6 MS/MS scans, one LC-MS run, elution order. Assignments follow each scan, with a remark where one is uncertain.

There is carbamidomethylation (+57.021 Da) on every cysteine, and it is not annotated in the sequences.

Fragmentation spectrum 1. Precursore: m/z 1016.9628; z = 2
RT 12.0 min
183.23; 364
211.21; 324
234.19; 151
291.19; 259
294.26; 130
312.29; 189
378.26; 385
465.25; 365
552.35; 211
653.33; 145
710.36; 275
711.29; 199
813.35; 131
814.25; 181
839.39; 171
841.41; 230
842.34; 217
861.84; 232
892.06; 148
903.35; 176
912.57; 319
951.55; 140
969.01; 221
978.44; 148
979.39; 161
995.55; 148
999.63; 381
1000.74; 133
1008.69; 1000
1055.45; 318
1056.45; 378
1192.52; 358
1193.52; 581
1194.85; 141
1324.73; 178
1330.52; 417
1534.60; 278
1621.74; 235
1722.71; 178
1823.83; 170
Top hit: PLTTSGFHHSEEGTSSSGSK
Reliability: 99%
Annotation: 234.19 [y2], 291.19 [y3], 378.26 [y4], 465.25 [y5], 552.35 [y6], 653.33 [y7], 710.36 [y8], 839.39 [y9], 1055.45 [y11], 1192.52 [y12], 861.84 [y17²⁺], 211.21 [b2], 312.29 [b3], 841.41 [b8], 978.44 [b9], 294.26 [b3-H2O], 183.23 [a2], 813.35 [a8]

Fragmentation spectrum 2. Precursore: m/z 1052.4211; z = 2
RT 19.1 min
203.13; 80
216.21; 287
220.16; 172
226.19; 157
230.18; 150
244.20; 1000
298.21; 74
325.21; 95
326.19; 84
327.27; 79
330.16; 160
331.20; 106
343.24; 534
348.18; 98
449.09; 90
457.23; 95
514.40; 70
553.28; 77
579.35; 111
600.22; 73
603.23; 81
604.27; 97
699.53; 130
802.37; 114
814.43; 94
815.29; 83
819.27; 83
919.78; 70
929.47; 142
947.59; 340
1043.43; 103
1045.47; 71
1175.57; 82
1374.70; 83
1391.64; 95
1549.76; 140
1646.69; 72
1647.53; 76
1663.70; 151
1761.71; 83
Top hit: NEVNGTSEDIKS[Phospho]EGDTQSN
Reliability: 90%
Annotation: 220.16 [y2], 348.18 [y3], 449.09 [y4], 1045.47 [y9], 1761.71 [y16], 244.20 [b2], 343.24 [b3], 457.23 [b4], 203.13 [y2-NH3], 330.16 [y3-H2O], 603.23 [y6-H2O], 604.27 [y6-NH3], 819.27 [y8-H3PO4], 947.59 [y9-H3PO4], 1175.57 [y11-H3PO4], 1391.64 [y13-H3PO4], 1549.76 [y15-H3PO4], 1663.70 [y16-H3PO4], 226.19 [b2-H2O], 325.21 [b3-H2O], 814.43 [b8-NH3], 929.47 [b9-NH3], 216.21 [a2], 1043.43 [precursor-H2O²⁺]

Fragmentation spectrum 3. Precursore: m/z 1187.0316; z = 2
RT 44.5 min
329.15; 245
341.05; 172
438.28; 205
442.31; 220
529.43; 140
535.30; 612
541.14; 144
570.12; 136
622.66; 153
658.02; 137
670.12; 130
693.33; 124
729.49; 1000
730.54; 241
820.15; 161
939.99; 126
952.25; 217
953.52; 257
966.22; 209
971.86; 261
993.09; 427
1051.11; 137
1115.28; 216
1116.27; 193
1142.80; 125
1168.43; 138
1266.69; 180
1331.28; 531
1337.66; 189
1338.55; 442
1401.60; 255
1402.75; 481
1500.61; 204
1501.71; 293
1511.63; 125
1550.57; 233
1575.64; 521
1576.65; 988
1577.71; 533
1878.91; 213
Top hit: LTESPCALVASQ[Deamidated]YGWSGNM[Oxidation]ER
Reliability: 40%
Lower-ranked matches: LTESPCALVASQYGWSGNM[Oxidation]ER as its M+1 isotope 20%; another sequence or form 40%
A deamidated peptide is hard to tell from a heavier isotope of the unmodified one.
Annotation (first sequence): 952.25 [y8], 1115.28 [y9], 622.66 [y10²⁺], 1331.28 [y11], 1402.75 [y12], 1501.71 [y13], 971.86 [y17²⁺], 670.12 [b6-H2O], 953.52 [b9-H2O], 1116.27 [y9 isotope]

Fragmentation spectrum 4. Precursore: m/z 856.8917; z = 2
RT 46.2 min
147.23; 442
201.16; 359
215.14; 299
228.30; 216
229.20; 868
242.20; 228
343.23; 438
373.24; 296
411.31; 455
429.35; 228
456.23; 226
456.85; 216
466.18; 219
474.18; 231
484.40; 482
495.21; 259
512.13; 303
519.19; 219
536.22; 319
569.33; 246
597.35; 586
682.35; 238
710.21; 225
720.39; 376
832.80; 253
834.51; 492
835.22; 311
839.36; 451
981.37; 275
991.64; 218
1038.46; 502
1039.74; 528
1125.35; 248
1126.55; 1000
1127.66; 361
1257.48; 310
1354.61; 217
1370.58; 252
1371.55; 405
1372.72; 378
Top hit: IDINMSGFN[Deamidated]ETDDLK
Reliability: 50%
Lower-ranked matches: IDINMSGFNETDDLK as its M+1 isotope 30%; another sequence or form 20%
Annotation (first sequence): 147.23 [y1], 720.39 [y6], 835.22 [y7], 1039.74 [y9], 1126.55 [y10], 1257.48 [y11], 1371.55 [y12], 229.20 [b2], 456.23 [b4], 242.20 [y2-H2O], 1354.61 [y12-NH3], 569.33 [b5-H2O], 201.16 [a2], 1127.66 [y10 isotope], 1372.72 [y12 isotope]

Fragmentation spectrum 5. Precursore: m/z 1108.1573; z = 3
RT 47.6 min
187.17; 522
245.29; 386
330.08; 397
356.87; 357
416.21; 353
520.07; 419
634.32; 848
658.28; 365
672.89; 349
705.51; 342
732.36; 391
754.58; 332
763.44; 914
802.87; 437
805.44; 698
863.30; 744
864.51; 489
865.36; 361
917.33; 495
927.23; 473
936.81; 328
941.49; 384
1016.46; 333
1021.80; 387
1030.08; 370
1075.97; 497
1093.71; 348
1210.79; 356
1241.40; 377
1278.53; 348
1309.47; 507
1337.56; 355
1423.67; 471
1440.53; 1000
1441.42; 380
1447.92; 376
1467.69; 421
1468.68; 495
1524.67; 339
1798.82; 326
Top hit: RGSDELFSTCVTNGPFIMSSNSASAANGNDSK as its M+1 isotope
Reliability: 40%
Lower-ranked matches: RGSDELFSTCVTN[Deamidated]GPFIMSSNSASAANGNDSK 30%; RGSDELFSTCVTNGPFIMSSN[Deamidated]SASAANGNDSK 15%; another sequence or form 15%
Annotation (first sequence): 520.07 [y5], 634.32 [y6], 705.51 [y7], 863.30 [y9], 1309.47 [y14], 1440.53 [y15], 416.21 [b4], 658.28 [b6], 805.44 [b7], 1467.69 [b13], 1524.67 [b14], 941.49 [b17²⁺], 1441.42 [y15 isotope]

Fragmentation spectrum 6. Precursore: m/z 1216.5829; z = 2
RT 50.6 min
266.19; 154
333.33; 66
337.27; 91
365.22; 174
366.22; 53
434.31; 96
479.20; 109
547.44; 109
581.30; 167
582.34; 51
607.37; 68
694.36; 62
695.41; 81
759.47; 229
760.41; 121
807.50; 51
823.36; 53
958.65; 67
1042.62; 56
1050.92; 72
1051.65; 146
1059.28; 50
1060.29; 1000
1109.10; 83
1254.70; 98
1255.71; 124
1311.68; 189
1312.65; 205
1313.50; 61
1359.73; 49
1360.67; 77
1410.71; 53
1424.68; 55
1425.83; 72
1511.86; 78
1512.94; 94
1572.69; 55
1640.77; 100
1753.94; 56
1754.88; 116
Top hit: TDPPAVNGASLGPSIS[Phospho]EPDLTSVK
Reliability: 60%
Lower-ranked matches: TDPPAVNGASLGPS[Phospho]ISEPDLTSVK 30%
The doubt is over which residue is modified.
Annotation (first sequence): 333.33 [y3], 434.31 [y4], 547.44 [y5], 759.47 [y7], 1255.71 [y11], 1060.29 [y21²⁺], 581.30 [b6], 695.41 [b7], 823.36 [b9], 1254.70 [y12-H3PO4], 1311.68 [y13-H3PO4], 1424.68 [y14-H3PO4], 1511.86 [y15-H3PO4], 1753.94 [y18-H3PO4], 1359.73 [b15-H2O], 1360.67 [b15-NH3], 582.34 [b6 isotope], 760.41 [y7 isotope]

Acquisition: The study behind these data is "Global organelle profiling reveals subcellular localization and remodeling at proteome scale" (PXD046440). Organisms in this study: Homo sapiens and Human coronavirus OC43. The study maps the subcellular location of human proteins by immuno-capture of organelles and subcellular structures from HEK293 cells carrying CRISPR-introduced endogenous tags, followed by mass spectrometry. It also profiles how protein localization changes after infection with coronavirus OC43. A centrifugation-based nuclear/organelle/cytosol fractionation complements the immunoprecipitations. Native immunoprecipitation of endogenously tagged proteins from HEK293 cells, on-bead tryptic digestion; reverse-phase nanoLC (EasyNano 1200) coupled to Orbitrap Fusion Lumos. Conditions of this sample: strain: HEK293; material: cells. The enzyme used for digestion was trypsin. The mass spectrometer used was Orbitrap Fusion Lumos, with HCD as the fragmentation method. Fragments were measured at unit resolution, so match them within 0.5 m/z.